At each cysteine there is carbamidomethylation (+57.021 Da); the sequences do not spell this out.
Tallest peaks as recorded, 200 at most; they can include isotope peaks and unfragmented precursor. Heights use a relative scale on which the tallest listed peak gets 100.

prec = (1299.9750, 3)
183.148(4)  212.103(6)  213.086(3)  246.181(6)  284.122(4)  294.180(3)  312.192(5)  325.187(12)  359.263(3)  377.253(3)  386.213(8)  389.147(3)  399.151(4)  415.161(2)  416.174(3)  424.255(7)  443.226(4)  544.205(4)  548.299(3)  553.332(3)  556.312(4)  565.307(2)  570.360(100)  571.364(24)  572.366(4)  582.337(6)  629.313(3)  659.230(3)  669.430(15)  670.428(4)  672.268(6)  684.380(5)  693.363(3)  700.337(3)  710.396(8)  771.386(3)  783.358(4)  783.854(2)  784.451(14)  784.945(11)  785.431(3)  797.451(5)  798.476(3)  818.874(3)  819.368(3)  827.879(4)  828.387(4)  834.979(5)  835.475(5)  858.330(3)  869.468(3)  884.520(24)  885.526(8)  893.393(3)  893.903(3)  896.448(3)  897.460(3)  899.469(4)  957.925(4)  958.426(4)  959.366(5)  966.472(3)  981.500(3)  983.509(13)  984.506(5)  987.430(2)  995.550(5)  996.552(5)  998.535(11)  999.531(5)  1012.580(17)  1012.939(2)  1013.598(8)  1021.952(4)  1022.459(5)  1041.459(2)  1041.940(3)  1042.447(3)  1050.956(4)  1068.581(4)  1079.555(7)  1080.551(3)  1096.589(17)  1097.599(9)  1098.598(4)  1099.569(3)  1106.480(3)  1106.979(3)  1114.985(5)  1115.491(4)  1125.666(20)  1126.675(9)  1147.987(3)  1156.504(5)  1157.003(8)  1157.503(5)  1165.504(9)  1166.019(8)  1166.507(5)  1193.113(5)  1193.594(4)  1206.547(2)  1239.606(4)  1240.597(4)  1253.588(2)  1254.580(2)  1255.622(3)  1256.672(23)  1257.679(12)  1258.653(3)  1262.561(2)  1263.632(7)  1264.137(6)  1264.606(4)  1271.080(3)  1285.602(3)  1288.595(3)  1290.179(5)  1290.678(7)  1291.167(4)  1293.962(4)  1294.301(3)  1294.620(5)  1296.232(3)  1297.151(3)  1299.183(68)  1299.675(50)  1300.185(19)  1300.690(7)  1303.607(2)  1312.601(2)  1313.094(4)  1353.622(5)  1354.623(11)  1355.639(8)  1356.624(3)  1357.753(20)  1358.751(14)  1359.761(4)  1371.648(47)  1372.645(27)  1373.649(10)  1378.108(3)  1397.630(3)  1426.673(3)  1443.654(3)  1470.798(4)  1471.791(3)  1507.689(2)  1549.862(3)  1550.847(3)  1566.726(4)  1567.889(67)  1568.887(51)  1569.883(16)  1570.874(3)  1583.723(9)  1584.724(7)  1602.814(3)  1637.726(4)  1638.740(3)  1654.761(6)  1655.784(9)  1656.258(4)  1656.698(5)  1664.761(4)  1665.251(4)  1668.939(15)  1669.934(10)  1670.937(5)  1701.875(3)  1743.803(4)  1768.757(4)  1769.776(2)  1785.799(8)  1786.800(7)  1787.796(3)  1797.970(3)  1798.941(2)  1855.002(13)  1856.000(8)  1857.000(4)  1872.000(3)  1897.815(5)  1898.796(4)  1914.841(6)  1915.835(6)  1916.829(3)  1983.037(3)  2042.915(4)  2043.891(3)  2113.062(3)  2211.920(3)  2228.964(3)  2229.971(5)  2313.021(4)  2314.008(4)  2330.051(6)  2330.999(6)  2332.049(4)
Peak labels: 212.10 (b2-H2O); 213.09 (b2-NH3); 246.18 (y2); 284.12 (internal PDA); 294.18 (internal TPL-H2O); 312.19 (internal TPL); 325.19 (internal PVQ); 359.26 (y3); 386.21 (b3); 389.15 (internal LCD); 399.15 (internal DPDA); 415.16 (internal PDAM); 424.26 (internal VPNI); 443.23 (internal QSQV); 544.21 (internal PDAME); 553.33 (y5-NH3); 556.31 (internal PLTML); 565.31 (b5-NH3); 570.36 (y5); 571.36 (y5+i); 572.37 (y5+2i); 582.34 (b5); 669.43 (y6); 670.43 (y6+i); 672.27 (internal PDAMEQ); 693.36 (b6-NH3); 710.40 (b6); 783.36 (b13-H2O^2); 783.85 (b13-H2O^2+i); 784.45 (y14^2); 818.87 (b14-H2O^2); 819.37 (b14-NH3^2); 827.88 (b14^2); 828.39 (b14^2+i); 834.98 (y15^2); 835.48 (y15^2+i); 884.52 (y8); 885.53 (y8+i); 893.39 (b15^2); 957.93 (b16^2); 958.43 (b16^2+i); 966.47 (b8-NH3); 983.51 (b8); 984.51 (b8+i); 995.55 (y9-NH3); 996.55 (y9-NH3+i); 1012.58 (y9); 1012.94 (b17-H2O^2); 1021.95 (b17^2); 1022.46 (b17^2+i); 1041.46 (b18-H2O^2); 1041.94 (b18-NH3^2); 1042.45 (b18-NH3^2+i); 1079.56 (b9-NH3); 1080.55 (b9-NH3+i); 1096.59 (b9); 1097.60 (b9+i); 1098.60 (b9+2i); 1106.48 (b19-NH3^2); 1106.98 (b19-NH3^2+i); 1114.99 (b19^2); 1115.49 (b19^2+i); 1125.67 (y10); 1126.68 (y10+i); 1156.50 (b20-H2O^2); 1157.00 (b20-NH3^2); 1157.50 (b20-NH3^2+i); 1165.50 (b20^2); 1239.61 (b10-NH3); 1263.63 (y23^2); 1264.14 (y23^2+i); 1293.96 (prec-NH3^3); 1294.30 (prec-NH3^3+i); 1312.60 (b23-NH3^2); 1313.09 (b23-NH3^2+i); 1353.62 (b11-H2O); 1354.62 (b11-NH3); 1357.75 (y12); 1358.75 (y12+i); 1359.76 (y12+2i); 1371.65 (b11); 1372.65 (b11+i); 1373.65 (b11+2i); 1378.11 (b24-NH3^2); 1549.86 (y14-H2O); 1566.73 (b13-NH3); 1567.89 (y14); 1568.89 (y14+i); 1569.88 (y14+2i); 1570.87 (y14+3i); 1583.72 (b13); 1584.72 (b13+i); 1637.73 (b14-NH3); 1638.74 (b14-NH3+i); 1654.76 (b14); 1655.78 (b29-NH3^2); 1668.94 (y15); 1669.93 (y15+i); 1670.94 (y15+2i); 1768.76 (b15-NH3); 1785.80 (b15); 1786.80 (b15+i); 1787.80 (b15+2i); 1797.97 (y16); 1855.00 (y17); 1856.00 (y17+i); 1857.00 (y17+2i); 1897.82 (b16-NH3); 1914.84 (b16); 1915.84 (b16+i); 1916.83 (b16+2i); 1983.04 (y18); 2042.92 (b17); 2211.92 (b19-NH3); 2228.96 (b19); 2229.97 (b19+i); 2313.02 (b20-NH3); 2314.01 (b20-NH3+i); 2330.05 (b20)
Best match: QTRPVQSWLCDPDAMEQGETPLTMLQSQVPNIVK isolated at M+1
Est. probability: 90%
Other possibilities: nothing close
PTMs: only the fixed ones
Explained intensity: 68%
Protein: Cullin-associated NEDD8-dissociated protein 1 (CAND1, Q86VP6)
Residues: 404-437
Measured neutral mass: 3896.903 Da (M+1 peak)
Order taken from the database: Q1-R3, P4-V5, S7-W8, C10-D11, P12-D13, P21-L22, T23-M24, S27-Q28, P30-N31, V33-K34

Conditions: The sample derives from Homo sapiens. Conditions of this sample: material: cell lysate tryptic digest; method: 1D RP UHPLC-MS/MS, 480 min gradient. Protease: trypsin. Fragmentation type: HCD.